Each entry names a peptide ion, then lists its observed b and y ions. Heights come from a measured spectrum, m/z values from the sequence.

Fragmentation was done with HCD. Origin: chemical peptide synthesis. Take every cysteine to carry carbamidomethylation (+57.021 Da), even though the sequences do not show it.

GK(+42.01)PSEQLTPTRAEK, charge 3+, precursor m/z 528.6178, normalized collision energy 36
(147.113, 6) (y1),(228.134, 46) (b2),(276.155, 1) (y2),(325.187, 3) (b3),(347.193, 2) (y3),(351.201, 6) (y6 2+),
(401.725, 2) (y7 2+),(503.294, 3) (y4),(522.296, 3) (y9 2+),(586.817, 6) (y10 2+),(604.341, 3) (y5),(630.333, 15) (y11 2+),
(669.320, 2) (b6),(678.859, 74) (y12 2+),(701.394, 100) (y6),(802.442, 65) (y7),(915.526, 41) (y8),(1043.584, 20) (y9),
(1081.552, 1) (b10),(1172.627, 13) (y10),(1259.659, 18) (y11)

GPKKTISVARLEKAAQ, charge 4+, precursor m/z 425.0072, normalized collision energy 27
(147.076, 41) (y1),(155.081, 10) (b2),(218.114, 10) (y2),(256.663, 10) (b5 2+),(283.176, 7) (b3),(313.205, 21) (b6 2+),
(406.255, 3) (b8 2+),(411.271, 21) (b4),(443.759, 21) (y8 2+),(493.293, 24) (y9 2+),(493.972, 7) (b14 3+),(512.319, 10) (b5),
(514.982, 10) (y14 3+),(517.651, 17) (b15 3+),(536.809, 100) (y10 2+),(593.351, 10) (y11 2+)

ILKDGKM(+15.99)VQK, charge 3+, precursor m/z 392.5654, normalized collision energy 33
(147.113, 39) (y1),(227.175, 11) (b2),(275.171, 16) (y2),(353.699, 11) (y6 2+),(374.240, 17) (y3),(411.213, 27) (y7 2+),
(470.297, 7) (b4),(475.260, 44) (y8 2+),(521.275, 19) (y4),(531.802, 18) (y9 2+),(649.370, 3) (y5),(655.414, 4) (b6),
(706.392, 40) (y6),(821.419, 100) (y7)

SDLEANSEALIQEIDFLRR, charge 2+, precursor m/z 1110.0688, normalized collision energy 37
(175.119, 100) (y1),(203.066, 24) (b2),(316.150, 51) (b3),(331.220, 5) (y2),(444.304, 4) (y3),(445.193, 35) (b4),
(516.230, 18) (b5),(591.373, 90) (y4),(595.338, 7) (y9 2+),(630.273, 6) (b6),(651.880, 7) (y10 2+),(687.399, 31) (y11 2+),
(706.399, 8) (y5),(717.305, 7) (b7),(751.920, 6) (y12 2+),(795.436, 9) (y13 2+),(819.484, 14) (y6),(846.348, 5) (b8),
(852.457, 7) (y14 2+),(887.976, 32) (y15 2+),(917.385, 9) (b9),(948.526, 6) (y7),(952.497, 6) (y16 2+),(1009.039, 60) (y17 2+),
(1030.469, 4) (b10),(1076.585, 10) (y8),(1143.553, 2) (b11),(1189.669, 8) (y9),(1302.753, 4) (y10),(1373.790, 6) (y11),
(1502.833, 2) (y12),(1589.865, 3) (y13),(1703.907, 2) (y14),(1774.945, 3) (y15)

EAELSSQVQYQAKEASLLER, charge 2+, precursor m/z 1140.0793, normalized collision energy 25
(175.119, 55) (y1),(304.162, 28) (y2),(330.130, 24) (b3),(417.246, 26) (y3),(443.214, 15) (b4),(530.246, 23) (b5),
(530.330, 19) (y4),(617.362, 37) (y5),(688.399, 55) (y6),(745.336, 34) (b7),(767.915, 10) (y13 2+),(817.441, 83) (y7),
(831.944, 33) (y14 2+),(844.405, 62) (b8),(875.460, 49) (y15 2+),(918.976, 62) (y16 2+),(945.536, 43) (y8),(972.463, 23) (b9),
(975.518, 80) (y17 2+),(1016.573, 64) (y9),(1040.039, 34) (y18 2+),(1075.558, 37) (y19 2+),(1135.527, 16) (b10),(1144.632, 55) (y10),
(1263.585, 17) (b11),(1307.695, 72) (y11),(1334.622, 23) (b12),(1435.754, 100) (y12),(1462.717, 19) (b13),(1534.822, 59) (y13),
(1591.760, 23) (b14),(1749.913, 21) (y15),(1836.945, 16) (y16),(1975.997, 9) (b18)